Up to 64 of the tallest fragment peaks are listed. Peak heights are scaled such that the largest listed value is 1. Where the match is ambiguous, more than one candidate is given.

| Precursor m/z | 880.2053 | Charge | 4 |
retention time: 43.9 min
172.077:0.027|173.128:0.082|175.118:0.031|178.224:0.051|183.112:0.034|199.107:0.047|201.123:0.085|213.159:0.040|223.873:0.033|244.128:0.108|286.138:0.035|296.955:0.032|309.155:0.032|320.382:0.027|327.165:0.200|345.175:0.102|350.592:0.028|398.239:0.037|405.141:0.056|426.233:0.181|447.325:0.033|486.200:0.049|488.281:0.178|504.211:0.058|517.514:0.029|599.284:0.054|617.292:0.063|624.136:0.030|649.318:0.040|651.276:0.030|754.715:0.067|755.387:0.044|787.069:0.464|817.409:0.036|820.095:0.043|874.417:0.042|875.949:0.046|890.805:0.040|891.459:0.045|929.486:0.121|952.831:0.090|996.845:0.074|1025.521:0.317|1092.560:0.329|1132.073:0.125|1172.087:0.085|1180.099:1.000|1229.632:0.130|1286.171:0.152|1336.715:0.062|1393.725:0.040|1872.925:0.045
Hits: {"SGVTVSMADVLVPPQKQEILERHEAEADAIER": 0.90}
Molecular formula: C150H249N43O52S | Mass error: +1.1 ppm | Explained intensity: 68% | Backbone bonds with an ion: 12 of 31 | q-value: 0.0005 | Source protein: DNA-directed RNA polymerase subunit beta' (rpoC, A0QS66) | Protein's organism: Mycolicibacterium smegmatis | Neutral mass: 3516.792 Da | Order not shown by the fragments: S1-V3, S6-M7, A8-D9, P14-E24, A25-D28, A29-E31
Explained peaks:
* 175.12 = y1
* 488.28 = y4
* 874.42 = y8
* 754.72 = y19+++
* 1180.10 = y20++
* 787.07 = y20+++
* 1229.63 = y21++
* 820.10 = y21+++
* 1286.17 = y22++
* 890.81 = y23+++
* 952.83 = y25+++
* 1025.52 = y27+++
* 244.13 = b3
* 345.18 = b4
* 817.41 = y14-H2O++
* 327.17 = b4-H2O
* 426.23 = b5-H2O
* 875.95 = prec-NH3++++
* 173.13 = int(VT-CO)
* 183.11 = int(VT-H2O)
* 201.12 = int(VT)
* 213.16 = int(VL)
* 286.14 = int(ADV)
* 405.14 = int(SMAD)

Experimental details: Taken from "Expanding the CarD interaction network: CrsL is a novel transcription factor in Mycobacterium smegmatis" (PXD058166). Source species: Mycolicibacterium smegmatis. Sample details: material: cells; genotype: CarD-FLAG; treatment: anhydrotetracycline induction; dose: 1 ng/mL anhydrotetracycline; time: stationary phase (24 h); medium: Middlebrook 7H9 with 0.2% glycerol and 0.05% Tween 80; extract: anti-FLAG immunoprecipitation eluate. Digestion was done with trypsin. The spectra come from Orbitrap Fusion Lumos, and fragmentation was by HCD.